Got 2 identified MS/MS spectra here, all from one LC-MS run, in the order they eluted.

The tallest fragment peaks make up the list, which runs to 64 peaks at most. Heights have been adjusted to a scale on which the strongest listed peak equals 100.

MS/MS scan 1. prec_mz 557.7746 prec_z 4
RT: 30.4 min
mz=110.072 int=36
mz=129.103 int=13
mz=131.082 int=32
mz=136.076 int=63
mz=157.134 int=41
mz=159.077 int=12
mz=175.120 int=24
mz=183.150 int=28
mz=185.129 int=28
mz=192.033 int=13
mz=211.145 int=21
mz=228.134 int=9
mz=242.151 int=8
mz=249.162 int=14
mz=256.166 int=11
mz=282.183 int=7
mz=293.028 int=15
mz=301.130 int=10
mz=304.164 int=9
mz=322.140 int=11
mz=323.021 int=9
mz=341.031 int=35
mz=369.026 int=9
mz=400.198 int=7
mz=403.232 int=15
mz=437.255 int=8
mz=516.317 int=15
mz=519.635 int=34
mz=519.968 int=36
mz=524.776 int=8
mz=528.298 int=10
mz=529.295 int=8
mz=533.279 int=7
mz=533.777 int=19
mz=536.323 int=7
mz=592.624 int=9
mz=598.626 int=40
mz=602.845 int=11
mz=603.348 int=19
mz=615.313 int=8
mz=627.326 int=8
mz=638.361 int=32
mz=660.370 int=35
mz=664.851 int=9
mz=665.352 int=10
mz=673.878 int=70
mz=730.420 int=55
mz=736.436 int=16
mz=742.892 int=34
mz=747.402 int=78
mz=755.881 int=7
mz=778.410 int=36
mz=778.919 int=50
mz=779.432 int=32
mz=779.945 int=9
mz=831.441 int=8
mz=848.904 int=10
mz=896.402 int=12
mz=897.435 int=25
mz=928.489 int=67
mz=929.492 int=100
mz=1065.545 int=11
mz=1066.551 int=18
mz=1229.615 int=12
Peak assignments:
175.120	y1
437.255	y3
536.323	y4
736.436	y6
755.881	y13^2
848.904	y15^2
897.435	y16^2
598.626	y16^3
159.077	b2
322.140	b3
131.082	a2
110.072	H immonium
136.076	Y immonium
What it could be:
#1 SAYIPGEGHDAQEHSIVYVR, 0.90
Modifications: none; Calculated mass: 2227.0658 Da; Termini: one end was not made by the enzyme

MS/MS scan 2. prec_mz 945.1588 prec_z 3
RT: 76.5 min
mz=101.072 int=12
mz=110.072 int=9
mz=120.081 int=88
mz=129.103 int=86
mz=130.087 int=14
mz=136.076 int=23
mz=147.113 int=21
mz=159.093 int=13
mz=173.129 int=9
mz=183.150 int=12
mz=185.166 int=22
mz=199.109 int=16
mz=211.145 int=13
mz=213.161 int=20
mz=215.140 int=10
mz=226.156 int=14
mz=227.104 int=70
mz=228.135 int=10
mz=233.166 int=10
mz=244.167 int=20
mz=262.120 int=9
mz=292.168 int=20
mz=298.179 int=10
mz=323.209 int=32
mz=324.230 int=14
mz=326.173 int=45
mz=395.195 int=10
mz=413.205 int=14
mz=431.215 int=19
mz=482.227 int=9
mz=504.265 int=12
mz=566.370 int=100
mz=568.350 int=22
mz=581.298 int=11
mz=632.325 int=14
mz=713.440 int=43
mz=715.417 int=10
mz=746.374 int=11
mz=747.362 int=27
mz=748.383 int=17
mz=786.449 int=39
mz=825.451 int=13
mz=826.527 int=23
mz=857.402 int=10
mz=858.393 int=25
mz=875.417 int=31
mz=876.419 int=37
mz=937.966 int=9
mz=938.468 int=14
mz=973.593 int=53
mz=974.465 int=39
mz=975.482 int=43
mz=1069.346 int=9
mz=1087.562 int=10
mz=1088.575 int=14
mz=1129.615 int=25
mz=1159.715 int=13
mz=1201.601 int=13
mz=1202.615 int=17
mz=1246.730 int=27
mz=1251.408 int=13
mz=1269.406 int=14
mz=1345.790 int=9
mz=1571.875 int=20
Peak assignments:
147.113	y1
504.265	y4
632.325	y5
747.362	y6
875.417	y7
974.465	y8
1087.562	y9
1201.601	y10
292.168	b2
129.103	y1-H2O
130.087	y1-NH3
857.402	y7-H2O
858.393	y7-NH3
324.230	int. PLL
101.072	Q immonium
120.081	F immonium
136.076	Y immonium
1202.615	y10 isotope
What it could be:
#1 YKPLLLSQNALDEFNLVQDQDLEK, 0.90
Modifications: none; Calculated mass: 2832.4545 Da; Termini: one end was not made by the enzyme

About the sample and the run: Species: Saccharomyces cerevisiae. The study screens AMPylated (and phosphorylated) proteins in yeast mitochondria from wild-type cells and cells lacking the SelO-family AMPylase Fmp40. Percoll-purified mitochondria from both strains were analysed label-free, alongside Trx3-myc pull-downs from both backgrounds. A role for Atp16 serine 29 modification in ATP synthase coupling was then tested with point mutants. Conditions of this sample: material: mitochondria; method: Orbitrap Exploris 480, DDA positive mode. The digestion used trypsin.